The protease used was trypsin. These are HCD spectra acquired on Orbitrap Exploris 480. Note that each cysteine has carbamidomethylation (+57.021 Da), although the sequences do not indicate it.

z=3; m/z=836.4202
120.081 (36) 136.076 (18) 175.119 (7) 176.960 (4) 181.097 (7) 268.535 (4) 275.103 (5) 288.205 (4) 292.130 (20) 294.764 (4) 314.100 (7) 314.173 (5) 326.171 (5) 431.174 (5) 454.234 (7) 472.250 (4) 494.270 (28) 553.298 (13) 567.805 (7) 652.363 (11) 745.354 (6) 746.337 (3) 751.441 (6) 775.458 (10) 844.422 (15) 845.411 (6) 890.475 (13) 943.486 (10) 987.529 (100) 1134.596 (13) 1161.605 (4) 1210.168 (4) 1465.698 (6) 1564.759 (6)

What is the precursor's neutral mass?
The calculation (m/z − 1.00728) × 3 returns 2506.239 Da.

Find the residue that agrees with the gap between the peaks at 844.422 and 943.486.
Gap of 99.064 observed, consistent with residue mass 99.068 for valine (V).

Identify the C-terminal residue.
It is arginine (R).

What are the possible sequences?
- YQPLDQVVVDDTFPDCTLLLR (firm, 99%)

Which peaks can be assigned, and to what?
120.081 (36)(Imm-F) 136.076 (18)(Imm-Y) 175.119 (7)(y1) 176.960 (4)(n/a) 181.097 (7)(n/a) 268.535 (4)(n/a) 275.103 (5)(b2-NH3) 288.205 (4)(y2) 292.130 (20)(b2) 294.764 (4)(n/a) 314.100 (7)(n/a) 314.173 (5)(internal VVD) 326.171 (5)(internal PLD) 431.174 (5)(n/a) 454.234 (7)(internal QPLD) 472.250 (4)(n/a) 494.270 (28)(y8++) 553.298 (13)(internal PLDQV) 567.805 (7)(y9++) 652.363 (11)(internal PLDQVV) 745.354 (6)(b6) 746.337 (3)(n/a) 751.441 (6)(n/a) 775.458 (10)(y6) 844.422 (15)(b7) 845.411 (6)(n/a) 890.475 (13)(y7) 943.486 (10)(b8) 987.529 (100)(y8) 1134.596 (13)(y9) 1161.605 (4)(n/a) 1210.168 (4)(n/a) 1465.698 (6)(y12) 1564.759 (6)(y13)

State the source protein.
Ribonuclease H2 subunit B (Rnaseh2b, Q80ZV0), residues 110 to 130.

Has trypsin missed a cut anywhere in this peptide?
No missed cleavages.